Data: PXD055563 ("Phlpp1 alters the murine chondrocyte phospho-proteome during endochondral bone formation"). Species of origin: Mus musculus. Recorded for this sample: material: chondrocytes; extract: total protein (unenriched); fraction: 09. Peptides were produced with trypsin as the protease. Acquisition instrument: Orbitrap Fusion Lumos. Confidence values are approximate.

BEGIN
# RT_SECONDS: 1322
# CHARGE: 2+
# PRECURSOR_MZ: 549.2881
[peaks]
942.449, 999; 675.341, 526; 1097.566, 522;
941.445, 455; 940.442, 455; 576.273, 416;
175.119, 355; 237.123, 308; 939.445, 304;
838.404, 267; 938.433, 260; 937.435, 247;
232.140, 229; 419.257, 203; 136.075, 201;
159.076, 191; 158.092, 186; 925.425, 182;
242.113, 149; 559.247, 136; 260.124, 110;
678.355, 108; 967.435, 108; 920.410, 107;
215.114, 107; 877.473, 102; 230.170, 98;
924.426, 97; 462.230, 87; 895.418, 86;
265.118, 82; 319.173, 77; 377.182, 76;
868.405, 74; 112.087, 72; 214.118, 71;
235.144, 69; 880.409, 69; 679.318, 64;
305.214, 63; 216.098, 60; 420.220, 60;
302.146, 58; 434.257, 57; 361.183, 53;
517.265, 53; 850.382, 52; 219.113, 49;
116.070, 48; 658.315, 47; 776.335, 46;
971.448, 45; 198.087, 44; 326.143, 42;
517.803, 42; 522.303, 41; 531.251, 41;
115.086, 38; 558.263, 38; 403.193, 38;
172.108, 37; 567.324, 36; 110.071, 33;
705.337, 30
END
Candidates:
1. [TMTpro]-NMQTSGR - 0.99
Mods: a TMTpro tag on the N-terminus | Calculated monoisotopic mass: 1096.5620 Da | Precursor error: -0.3 ppm | Matched intensity: 24% | Backbone bonds with an ion: 5 of 6 | From protein: Microtubule-associated protein RP/EB family member 3 (Mapre3, Q6PER3) | Precursor neutral mass: 1096.562 Da | Order taken from the database: M2-Q3
Assigned peaks: 112.087: immonium R-NH3, 158.092: y1-NH3, 175.119: y1, 215.114: y2-NH3, 232.140: y2, 302.146: y3-NH3, 305.214: whole tag, 319.173: y3, 403.193: y4-NH3, 419.257: b1, 420.220: y4, 522.303: a2, 531.251: y5-NH3, 678.355: b3, 679.318: y6, 1097.566: prec